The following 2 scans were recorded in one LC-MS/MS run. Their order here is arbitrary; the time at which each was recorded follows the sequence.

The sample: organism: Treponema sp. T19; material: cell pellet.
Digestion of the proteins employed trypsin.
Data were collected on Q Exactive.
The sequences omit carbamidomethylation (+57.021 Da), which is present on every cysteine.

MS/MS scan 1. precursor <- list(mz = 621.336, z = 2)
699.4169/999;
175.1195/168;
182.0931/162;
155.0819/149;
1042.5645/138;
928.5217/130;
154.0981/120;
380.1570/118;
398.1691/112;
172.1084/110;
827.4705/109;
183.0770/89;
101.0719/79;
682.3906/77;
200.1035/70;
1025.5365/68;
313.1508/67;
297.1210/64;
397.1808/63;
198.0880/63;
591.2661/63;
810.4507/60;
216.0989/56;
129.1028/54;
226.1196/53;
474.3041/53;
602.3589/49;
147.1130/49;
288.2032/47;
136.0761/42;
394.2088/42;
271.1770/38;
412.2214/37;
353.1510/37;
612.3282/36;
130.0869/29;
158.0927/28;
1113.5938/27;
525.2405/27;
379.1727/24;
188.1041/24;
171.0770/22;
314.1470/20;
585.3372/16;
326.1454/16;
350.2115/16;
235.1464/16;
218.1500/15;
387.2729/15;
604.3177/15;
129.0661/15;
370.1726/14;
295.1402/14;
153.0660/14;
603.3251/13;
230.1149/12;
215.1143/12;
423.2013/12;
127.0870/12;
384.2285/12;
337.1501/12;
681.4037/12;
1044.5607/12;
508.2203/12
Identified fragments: 101.0719: a1; 158.0927: y1-NH3; 172.1084: a2; 175.1195: y1; 182.0931: b2-H2O; 183.0770: b2-NH3; 188.1041: internal NT-CO; 198.0880: internal NT-H2O; 200.1035: b2; 216.0989: internal NT; 226.1196: internal QP; 230.1149: internal TQ; 271.1770: y2-NH3; 288.2032: y2; 295.1402: internal PQS-H2O; 297.1210: b3-NH3; 313.1508: internal PQS; 314.1470: b3; 350.2115: y6++; 387.2729: y3; 397.1808: b4-H2O; 398.1691: b4-NH3; 412.2214: internal PQSV; 474.3041: y4; 525.2405: b5-H2O; 585.3372: y5-NH3; 602.3589: y5; 612.3282: parent-H2O++; 681.4037: y6-H2O; 682.3906: y6-NH3; 699.4169: y6; 810.4507: y7-NH3; 827.4705: y7; 928.5217: y8; 1025.5365: y9-NH3; 1042.5645: y9; 1113.5938: y10
Top hit: QANTQPQSVIR
Conf.: 99%
RT (min): 25.7

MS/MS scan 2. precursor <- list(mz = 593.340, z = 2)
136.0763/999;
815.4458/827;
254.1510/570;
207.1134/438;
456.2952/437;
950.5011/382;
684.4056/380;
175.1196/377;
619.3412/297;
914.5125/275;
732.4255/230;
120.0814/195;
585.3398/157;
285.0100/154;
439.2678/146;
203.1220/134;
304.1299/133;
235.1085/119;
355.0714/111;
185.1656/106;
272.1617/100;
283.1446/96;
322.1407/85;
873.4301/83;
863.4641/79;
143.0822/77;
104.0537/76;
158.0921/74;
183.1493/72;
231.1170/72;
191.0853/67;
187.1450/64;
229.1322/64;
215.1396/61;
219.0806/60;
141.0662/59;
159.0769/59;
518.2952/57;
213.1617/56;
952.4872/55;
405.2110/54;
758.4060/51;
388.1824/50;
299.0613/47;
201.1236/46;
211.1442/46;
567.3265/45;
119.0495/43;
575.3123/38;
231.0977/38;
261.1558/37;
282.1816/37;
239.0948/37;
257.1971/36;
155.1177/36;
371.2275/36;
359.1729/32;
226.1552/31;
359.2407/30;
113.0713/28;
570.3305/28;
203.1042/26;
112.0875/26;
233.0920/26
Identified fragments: 104.0537: M immonium; 112.0875: R-NH3 immonium; 141.0662: b2-H2O; 158.0921: y1-NH3; 159.0769: b2; 175.1196: y1; 183.1493: internal PI-CO; 185.1656: internal LV-CO; 187.1450: internal TL-CO; 203.1220: internal VM-CO; 211.1442: internal PI; 213.1617: internal LV; 215.1396: internal TL; 229.1322: y2-NH3; 231.1170: internal VM; 254.1510: b3-H2O; 272.1617: b3; 282.1816: internal PIA; 359.2407: y3; 371.2275: b4; 439.2678: y4-NH3; 456.2952: y4; 567.3265: y5-H2O; 585.3398: y5; 684.4056: y6; 815.4458: y7; 914.5125: y8
Top hit: GTLVMVEPIAR
Conf.: 99%
RT (min): 49.9